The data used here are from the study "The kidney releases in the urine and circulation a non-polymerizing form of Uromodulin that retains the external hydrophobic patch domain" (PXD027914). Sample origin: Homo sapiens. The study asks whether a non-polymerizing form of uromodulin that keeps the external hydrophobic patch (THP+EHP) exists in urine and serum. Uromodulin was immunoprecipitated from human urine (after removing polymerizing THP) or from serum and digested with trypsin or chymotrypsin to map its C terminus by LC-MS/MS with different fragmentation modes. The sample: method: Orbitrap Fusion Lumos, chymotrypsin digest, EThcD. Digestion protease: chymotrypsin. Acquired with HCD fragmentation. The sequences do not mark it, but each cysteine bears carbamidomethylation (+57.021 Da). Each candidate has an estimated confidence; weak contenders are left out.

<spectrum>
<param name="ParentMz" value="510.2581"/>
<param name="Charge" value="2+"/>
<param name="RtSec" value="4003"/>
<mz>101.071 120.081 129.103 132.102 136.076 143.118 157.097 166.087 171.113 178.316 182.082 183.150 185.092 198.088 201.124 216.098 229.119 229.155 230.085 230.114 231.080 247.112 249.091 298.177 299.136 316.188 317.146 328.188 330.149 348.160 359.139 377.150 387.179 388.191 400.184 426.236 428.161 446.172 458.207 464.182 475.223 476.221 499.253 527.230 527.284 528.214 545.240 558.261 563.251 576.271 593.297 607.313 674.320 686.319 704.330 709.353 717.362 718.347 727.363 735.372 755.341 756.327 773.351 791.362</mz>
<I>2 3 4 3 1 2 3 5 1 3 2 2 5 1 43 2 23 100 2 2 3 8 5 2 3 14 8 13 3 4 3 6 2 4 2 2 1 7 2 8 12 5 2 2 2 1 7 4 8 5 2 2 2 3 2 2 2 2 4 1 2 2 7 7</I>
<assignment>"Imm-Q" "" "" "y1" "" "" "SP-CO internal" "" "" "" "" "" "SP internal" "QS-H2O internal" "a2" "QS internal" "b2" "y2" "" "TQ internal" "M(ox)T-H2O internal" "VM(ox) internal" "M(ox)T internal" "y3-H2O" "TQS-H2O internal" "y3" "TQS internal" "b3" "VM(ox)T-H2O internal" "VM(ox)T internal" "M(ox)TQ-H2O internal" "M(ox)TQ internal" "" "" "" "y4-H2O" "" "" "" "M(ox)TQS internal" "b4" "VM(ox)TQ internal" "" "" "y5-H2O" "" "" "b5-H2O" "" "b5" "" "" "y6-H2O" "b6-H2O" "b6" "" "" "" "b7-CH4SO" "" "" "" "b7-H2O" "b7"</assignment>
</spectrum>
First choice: DIVM(ox)TQSPL (almost certain)
Calculated mass: 1018.5005 Da | Mass error: +1.1 ppm | Bonds covered: 7 of 8 | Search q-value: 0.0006 | Protein's organism: Homo sapiens | Observed mass: 1018.502 Da